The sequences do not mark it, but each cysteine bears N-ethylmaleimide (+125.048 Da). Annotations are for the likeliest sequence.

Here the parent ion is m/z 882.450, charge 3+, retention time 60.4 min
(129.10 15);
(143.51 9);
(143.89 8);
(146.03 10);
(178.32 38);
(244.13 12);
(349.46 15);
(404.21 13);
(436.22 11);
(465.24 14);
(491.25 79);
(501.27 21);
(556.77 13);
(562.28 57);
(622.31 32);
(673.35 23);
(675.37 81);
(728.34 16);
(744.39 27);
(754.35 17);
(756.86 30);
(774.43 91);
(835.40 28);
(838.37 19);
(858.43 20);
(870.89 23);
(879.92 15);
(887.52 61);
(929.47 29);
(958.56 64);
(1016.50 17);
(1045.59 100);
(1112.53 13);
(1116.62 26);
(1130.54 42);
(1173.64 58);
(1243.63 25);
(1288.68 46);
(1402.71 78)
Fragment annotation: y1-H2O at 129.10, b2 at 244.13, y3 at 404.21, b10^2 at 465.24, y4 at 491.25, b5 at 501.27, b12-H2O^2 at 556.77, y5 at 562.28, b13^2 at 622.31, b7 at 673.35, y6 at 675.37, b15-NH3^2 at 728.34, b8 at 744.39, b16-NH3^2 at 756.86, y7 at 774.43, b18-H2O^2 at 835.40, b9 at 858.43, b19-H2O^2 at 870.89, b19^2 at 879.92, y8 at 887.52, b10 at 929.47, y9 at 958.56, b11 at 1016.50, y10 at 1045.59, b12-H2O at 1112.53, y11 at 1116.62, b12 at 1130.54, y12 at 1173.64, b13 at 1243.63, y13 at 1288.68, y14 at 1402.71
Peptide call: KDGTVTAANASNLNDGASALVLASQEK
Conf.: 0.99
Also possible: n/a
Mods: none
Monoisotopic mass: 2644.3304 Da
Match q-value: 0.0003

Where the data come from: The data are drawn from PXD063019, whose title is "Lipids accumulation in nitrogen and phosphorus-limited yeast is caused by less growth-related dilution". Species in the dataset: Yarrowia lipolytica and Rhodotorula toruloides. Protein cleavage by trypsin. These are HCD spectra.